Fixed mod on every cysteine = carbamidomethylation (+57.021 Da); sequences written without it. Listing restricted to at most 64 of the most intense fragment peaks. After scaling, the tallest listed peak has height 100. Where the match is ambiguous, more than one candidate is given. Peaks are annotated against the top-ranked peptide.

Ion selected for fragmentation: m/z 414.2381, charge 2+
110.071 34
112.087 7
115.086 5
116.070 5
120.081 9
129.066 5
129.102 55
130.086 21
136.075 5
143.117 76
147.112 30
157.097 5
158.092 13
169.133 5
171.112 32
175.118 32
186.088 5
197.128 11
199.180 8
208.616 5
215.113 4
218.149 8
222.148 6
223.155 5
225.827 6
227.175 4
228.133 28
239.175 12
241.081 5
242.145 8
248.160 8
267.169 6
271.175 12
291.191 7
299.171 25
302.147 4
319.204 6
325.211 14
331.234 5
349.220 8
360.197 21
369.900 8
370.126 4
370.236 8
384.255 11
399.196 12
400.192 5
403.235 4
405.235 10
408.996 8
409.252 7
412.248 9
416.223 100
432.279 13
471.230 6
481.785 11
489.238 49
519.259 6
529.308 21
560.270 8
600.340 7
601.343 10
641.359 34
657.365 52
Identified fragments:
mz,ion
175.12,y1 +R
416.22,y4 +PSG
208.62,y4 2+
529.31,y5 +I
600.34,y6 +A
657.37,y7 +G
171.11,b2 +GL
228.13,b3 +G
299.17,b4 +A
158.09,y1-NH3
215.11,y2-NH3
302.15,y3-NH3
399.20,y4-NH3
143.12,a2
271.18,a4
405.24,prec-H2O 2+
129.07,internal GA
112.09,Imm-R-NH3
First choice: GLGAIPSGR (almost certain, 99%)
Chemical formula: C35H62N12O11; Theoretical neutral mass: 826.4661 Da; Error: -5.4 ppm; Matched intensity: 46%; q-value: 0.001; Protein: PHD finger protein 10 (PHF10, Q8WUB8); Protein positions: 464-472; Species: Homo sapiens; Observed mass: 826.462 Da

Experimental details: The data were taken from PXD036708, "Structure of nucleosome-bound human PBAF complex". Organism(s): Homo sapiens. Sample details: strain: Expi293F; material: purified recombinant PBAF complex bound to acetylated nucleosome; treatment: DSS cross-linking with ADP-BeF3. The protease used was trypsin. Instrument: Q Exactive, HCD.